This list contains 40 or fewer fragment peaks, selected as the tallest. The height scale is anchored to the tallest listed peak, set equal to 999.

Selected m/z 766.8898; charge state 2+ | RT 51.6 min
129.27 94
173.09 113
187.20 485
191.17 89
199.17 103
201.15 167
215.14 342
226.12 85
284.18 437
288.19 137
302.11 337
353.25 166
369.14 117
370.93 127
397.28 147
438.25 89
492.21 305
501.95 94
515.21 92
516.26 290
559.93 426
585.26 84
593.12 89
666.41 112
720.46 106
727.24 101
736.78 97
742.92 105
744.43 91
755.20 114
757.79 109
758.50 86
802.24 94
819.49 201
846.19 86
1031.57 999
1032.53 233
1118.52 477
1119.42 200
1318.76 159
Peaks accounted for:
492.21,y4
720.46,y6 +NN
819.49,y7 +V
1031.57,y9 +PD
516.26,y9²⁺
1118.52,y10 +S
559.93,y10²⁺
1318.76,y12 +SI
215.14,b2 +TL
302.11,b3 +S
284.18,b3-H2O
397.28,b4-H2O
187.20,a2
757.79,parent-H2O²⁺
1032.53,y9+i
1119.42,y10+i
Putative IDs: {"TLSISPDVNNPGYR": "almost certain"}
Mass error: +1.3 ppm | Explained intensity: 67% | Bond coverage: 7 of 13 | Observed mass: 1531.765 Da | Stretches of unproven order: T1-L2, P6-D7, P11-R14

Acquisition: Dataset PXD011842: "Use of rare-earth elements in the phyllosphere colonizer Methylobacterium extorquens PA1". The sample comes from Methylorubrum extorquens PA1. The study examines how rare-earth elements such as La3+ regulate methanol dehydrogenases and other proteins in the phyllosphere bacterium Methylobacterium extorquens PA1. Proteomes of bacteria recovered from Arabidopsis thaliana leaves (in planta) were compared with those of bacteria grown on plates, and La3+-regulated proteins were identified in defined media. Conditions of this sample: strain: PA1; material: bacterial cells; setting: in planta (Arabidopsis thaliana phyllosphere). Enzyme: trypsin. The fragmentation method was HCD, and the measurements were made on Orbitrap Fusion. Expect fragment mass errors of up to 0.5 m/z.